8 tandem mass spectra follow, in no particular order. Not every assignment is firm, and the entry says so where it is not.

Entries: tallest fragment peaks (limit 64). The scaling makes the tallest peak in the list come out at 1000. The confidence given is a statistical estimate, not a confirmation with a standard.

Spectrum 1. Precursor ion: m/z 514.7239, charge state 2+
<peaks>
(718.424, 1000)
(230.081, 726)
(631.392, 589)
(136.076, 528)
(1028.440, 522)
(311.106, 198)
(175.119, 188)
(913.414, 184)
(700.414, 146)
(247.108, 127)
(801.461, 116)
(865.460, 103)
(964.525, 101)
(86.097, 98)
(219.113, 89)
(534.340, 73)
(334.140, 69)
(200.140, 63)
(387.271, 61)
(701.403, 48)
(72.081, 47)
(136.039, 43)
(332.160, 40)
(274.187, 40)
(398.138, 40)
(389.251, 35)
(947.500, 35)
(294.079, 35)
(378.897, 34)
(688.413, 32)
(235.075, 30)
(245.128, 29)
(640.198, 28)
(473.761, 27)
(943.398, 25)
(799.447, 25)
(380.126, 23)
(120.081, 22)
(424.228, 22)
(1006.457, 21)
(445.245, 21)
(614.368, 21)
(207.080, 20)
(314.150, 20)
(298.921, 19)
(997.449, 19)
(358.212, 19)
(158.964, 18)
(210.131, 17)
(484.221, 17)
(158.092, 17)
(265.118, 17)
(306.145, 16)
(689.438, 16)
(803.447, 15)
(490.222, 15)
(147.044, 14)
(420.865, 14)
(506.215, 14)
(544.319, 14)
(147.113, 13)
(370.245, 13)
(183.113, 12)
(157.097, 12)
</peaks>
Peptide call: DGGSWDTLR plus a sodium ion in place of a proton (+21.982 Da), site not determined [very low]
Neutral mass: 1027.433 Da
Fragment annotation:
mz,ion
1028.44,p
175.12,y1
913.41,y8
86.10,imm(L/I)
389.25,y3
640.20,b6
158.09,y1-17
506.22,p-17^2+

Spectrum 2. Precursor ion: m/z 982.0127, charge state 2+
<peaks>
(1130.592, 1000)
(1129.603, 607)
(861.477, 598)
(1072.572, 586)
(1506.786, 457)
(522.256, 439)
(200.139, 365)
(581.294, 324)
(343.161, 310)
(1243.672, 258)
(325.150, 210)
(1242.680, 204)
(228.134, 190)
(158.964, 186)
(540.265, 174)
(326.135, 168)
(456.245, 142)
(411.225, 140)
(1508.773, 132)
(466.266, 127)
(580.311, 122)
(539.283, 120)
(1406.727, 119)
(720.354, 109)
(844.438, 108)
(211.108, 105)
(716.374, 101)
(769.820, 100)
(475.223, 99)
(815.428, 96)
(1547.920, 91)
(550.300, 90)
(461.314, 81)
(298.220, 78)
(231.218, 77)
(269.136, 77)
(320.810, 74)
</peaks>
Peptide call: QVDITYIGPN[Deamidated]PAINGYVK [very low]; alternatively QVDITYIGPNPAINGYVK as its M+1 isotope [very low]
The extra dalton could be deamidation or an isotope peak.
Neutral mass: 1962.011 Da
Fragment annotation (best match):
mz,ion
1130.59,y11
861.48,y8
200.14,a2
343.16,b3
1243.67,y12
325.15,b3-18
228.13,b2
540.27,b5-17
326.14,b3-17
456.25,b4
466.27,y4
580.31,y5
539.28,b5-18
1406.73,y13
720.35,b6
211.11,b2-17
815.43,b7-18

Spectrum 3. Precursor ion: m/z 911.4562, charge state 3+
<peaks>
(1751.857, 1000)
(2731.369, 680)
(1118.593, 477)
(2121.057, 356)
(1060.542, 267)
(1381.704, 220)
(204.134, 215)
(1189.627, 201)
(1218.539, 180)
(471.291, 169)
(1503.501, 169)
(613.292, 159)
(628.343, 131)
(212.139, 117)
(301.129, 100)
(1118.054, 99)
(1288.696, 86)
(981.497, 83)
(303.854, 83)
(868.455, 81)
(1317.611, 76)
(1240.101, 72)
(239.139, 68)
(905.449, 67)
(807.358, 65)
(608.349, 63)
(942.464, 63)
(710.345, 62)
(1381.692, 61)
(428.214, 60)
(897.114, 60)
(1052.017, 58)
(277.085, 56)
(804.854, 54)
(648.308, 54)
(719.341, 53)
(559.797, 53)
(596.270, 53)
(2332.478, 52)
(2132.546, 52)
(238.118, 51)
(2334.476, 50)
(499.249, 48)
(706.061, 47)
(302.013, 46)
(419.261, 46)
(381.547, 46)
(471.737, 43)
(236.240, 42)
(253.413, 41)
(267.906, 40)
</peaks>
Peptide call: [Delta:H(2)C(2)]-TKGDANPASIPGTDYPIREENYIGK [very low]
Neutral mass: 2731.347 Da
Fragment annotation:
mz,ion
1751.86,y15
1060.54,y19^2+
1381.70,y11
204.13,y2
613.29,b6
981.50,b10
239.14,b2-17
905.45,p-18^3+
710.35,b7
428.21,b4
1052.02,y19-17^2+
596.27,b6-17
499.25,b5

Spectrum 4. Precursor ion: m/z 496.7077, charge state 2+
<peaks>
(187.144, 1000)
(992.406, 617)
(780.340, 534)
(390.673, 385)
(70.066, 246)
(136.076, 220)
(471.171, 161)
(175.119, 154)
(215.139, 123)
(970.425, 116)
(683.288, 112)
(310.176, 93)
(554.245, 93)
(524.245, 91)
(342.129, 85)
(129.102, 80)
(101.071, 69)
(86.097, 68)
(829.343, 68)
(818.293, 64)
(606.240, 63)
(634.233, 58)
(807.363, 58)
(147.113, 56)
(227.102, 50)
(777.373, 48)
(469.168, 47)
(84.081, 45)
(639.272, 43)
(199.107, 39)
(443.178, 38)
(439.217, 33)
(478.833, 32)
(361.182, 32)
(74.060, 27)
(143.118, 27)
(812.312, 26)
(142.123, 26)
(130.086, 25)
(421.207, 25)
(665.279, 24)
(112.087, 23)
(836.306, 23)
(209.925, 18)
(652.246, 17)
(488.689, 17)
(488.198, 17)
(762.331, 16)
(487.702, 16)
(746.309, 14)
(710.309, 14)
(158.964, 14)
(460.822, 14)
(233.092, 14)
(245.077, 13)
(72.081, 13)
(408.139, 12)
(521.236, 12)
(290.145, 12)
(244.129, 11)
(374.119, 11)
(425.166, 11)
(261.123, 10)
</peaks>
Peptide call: YPADYADR and a sodium ion in place of a proton (+21.982 Da), position not fixed by the fragments [medium]
Neutral mass: 991.401 Da
Fragment annotation:
mz,ion
992.41,p
70.07,imm(P)
136.08,imm(Y)
175.12,y1
524.25,y4
829.34,y7
818.29,b7
469.17,b4
361.18,y3
812.31,y7-17
112.09,imm(R-17)
488.20,p-17^2+
487.70,p-18^2+
290.15,y2
261.12,b2

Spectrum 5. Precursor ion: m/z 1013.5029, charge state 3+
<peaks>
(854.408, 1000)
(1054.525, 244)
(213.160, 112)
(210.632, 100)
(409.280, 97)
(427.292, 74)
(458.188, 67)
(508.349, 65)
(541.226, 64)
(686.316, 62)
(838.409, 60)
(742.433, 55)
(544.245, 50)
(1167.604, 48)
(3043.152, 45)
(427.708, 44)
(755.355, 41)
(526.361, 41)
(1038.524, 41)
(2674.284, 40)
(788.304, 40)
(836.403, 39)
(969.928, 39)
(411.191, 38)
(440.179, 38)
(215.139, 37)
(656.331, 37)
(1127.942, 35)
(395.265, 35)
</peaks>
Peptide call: VILTVTDPSADSNPGSTDTITVPAFQM[Dioxidation]TK [low]
Neutral mass: 3037.487 Da
Fragment annotation:
mz,ion
854.41,y7
1054.53,y9
213.16,b2
409.28,b4-18
427.29,b4
458.19,internal-PSADS
508.35,b5-18
686.32,y5
742.43,b7
1167.60,y10
427.71,y7^2+
526.36,b5
836.40,y7-18
411.19,y3
215.14,internal-LT

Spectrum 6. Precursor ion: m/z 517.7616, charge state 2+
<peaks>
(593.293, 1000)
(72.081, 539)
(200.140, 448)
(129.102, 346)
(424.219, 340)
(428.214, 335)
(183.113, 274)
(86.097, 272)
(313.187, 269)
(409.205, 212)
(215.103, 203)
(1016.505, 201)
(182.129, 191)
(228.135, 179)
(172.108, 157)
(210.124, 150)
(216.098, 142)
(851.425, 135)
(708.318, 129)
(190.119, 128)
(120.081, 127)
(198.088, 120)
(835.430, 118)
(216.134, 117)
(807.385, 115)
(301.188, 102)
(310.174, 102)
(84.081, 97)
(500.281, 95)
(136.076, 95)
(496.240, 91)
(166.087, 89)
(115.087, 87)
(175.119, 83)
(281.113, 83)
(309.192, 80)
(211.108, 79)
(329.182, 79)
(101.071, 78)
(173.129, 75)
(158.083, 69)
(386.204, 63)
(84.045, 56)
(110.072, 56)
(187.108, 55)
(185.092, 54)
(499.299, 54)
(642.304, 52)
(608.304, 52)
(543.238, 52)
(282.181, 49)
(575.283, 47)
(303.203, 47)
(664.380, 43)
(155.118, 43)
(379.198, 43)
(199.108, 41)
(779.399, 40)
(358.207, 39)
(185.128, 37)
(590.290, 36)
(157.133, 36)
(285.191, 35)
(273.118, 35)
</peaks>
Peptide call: QVVDPSKDF [high]
Modified residues: none; Calculated mass: 1033.5080 Da; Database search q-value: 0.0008; Taxon: Nitrososphaera viennensis; Neutral mass: 1033.509 Da; Residues the ladder does not order: Q1-V2
Fragment annotation:
mz,ion
593.29,y5
72.08,imm(V)
200.14,a2
424.22,b4-18
428.21,internal-DPSK
313.19,internal-PSK
409.21,y3
215.10,internal-VD
228.14,b2
210.12,b2-18
851.43,b8-18
708.32,y6
120.08,imm(F)
216.13,internal-SK
807.39,y7
310.17,b3-17
84.08,imm(K-17)
496.24,y4
166.09,y1
281.11,y2
309.19,b3-18
211.11,b2-17
101.07,a1
84.05,imm(Q-17)
187.11,internal-VD-28
185.09,internal-PS
608.30,b6-18
575.28,y5-18

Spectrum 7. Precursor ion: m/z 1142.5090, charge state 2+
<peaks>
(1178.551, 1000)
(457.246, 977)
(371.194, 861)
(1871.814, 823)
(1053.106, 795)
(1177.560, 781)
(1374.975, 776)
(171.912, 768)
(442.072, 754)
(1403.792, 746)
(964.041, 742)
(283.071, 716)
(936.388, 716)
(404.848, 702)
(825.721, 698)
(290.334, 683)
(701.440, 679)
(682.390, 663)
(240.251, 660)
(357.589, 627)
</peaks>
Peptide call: IQEYDTNN[Deamidated]GAPFDM[Oxidation]TIYFK [low]; alternatively IQEYDTN[Deamidated]NGAPFDM[Oxidation]TIYFK [very low]
Neutral mass: 2283.003 Da
Fragment annotation (best match):
mz,ion
457.25,y3
371.19,b3
1177.56,y9

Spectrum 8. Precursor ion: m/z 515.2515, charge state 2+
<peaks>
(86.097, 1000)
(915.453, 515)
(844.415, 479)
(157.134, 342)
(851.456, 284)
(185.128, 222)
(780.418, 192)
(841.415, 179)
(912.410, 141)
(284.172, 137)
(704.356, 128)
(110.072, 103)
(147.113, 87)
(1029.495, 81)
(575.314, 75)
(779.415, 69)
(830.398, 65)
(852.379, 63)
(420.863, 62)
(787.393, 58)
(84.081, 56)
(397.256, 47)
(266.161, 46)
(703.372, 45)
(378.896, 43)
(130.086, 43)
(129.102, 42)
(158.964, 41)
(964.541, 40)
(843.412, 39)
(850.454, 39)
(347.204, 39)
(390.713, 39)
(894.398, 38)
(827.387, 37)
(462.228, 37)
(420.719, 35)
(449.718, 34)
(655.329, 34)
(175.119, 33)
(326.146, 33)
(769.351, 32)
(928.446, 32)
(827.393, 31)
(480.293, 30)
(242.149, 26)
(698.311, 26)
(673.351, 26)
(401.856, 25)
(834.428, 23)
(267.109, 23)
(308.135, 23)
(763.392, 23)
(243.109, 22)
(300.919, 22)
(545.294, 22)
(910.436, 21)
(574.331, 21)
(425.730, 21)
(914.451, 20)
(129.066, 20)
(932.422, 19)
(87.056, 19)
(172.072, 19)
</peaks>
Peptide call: TSHELN[Deamidated]ATR [fairly high]
Modified residues: deamidation on N6; Calculated mass: 1028.4887 Da; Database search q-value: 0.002; Taxon: Nitrososphaera viennensis; Neutral mass: 1028.488 Da; Residues the ladder does not order: A7-T8
Fragment annotation:
mz,ion
86.10,imm(L/I)
841.42,y7
704.36,y6
110.07,imm(H)
1029.50,p
575.31,y5
347.20,y3
462.23,y4
175.12,y1
326.15,b3
928.45,y8
308.14,b3-18
910.44,y8-18

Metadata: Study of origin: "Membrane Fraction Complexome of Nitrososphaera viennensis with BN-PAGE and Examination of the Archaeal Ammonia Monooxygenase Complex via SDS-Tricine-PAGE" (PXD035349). Sampled organism(s): Nitrososphaera viennensis EN76. The enzyme used for digestion was trypsin. MS used: Q Exactive HF. Peaks come from MaxQuant's processed lists, in which most multiply charged fragments are given as 1+.